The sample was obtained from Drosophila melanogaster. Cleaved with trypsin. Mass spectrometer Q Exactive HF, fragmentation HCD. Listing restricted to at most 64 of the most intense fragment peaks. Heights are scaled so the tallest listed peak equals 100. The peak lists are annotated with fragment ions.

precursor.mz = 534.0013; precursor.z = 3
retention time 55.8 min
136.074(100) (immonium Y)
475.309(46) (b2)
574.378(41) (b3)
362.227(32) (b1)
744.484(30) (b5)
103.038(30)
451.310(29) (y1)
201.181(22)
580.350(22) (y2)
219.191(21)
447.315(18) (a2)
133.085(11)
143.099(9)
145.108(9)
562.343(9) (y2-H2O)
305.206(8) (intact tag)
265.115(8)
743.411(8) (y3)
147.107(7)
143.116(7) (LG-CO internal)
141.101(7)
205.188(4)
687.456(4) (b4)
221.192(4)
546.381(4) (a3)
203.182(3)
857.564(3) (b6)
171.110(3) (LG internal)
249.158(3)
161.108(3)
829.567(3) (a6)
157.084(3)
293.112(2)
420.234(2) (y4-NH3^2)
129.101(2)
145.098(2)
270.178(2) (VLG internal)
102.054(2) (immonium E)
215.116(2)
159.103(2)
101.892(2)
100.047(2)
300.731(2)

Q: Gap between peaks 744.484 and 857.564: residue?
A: The spacing comes out at 113.080. That corresponds to leucine or isoleucine (L/I), residue mass 113.084.

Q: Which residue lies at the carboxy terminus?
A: K = lysine.

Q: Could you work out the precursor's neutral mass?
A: 1598.982 Da, from (m/z − 1.00728) × 3.

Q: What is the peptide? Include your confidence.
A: [iTRAQ8plex]-GIVLGLYEK[iTRAQ8plex] (prob. 99%)

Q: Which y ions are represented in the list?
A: y1, y2 and y3.

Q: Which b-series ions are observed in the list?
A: b1, b2, b3, b4, b5 and b6.

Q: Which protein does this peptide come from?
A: Cytosol aminopeptidase (S-Lap3, Q961W5), residues 48 to 56.

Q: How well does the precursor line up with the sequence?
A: Theoretical m/z = 534.0025, thus error = -2.3 ppm.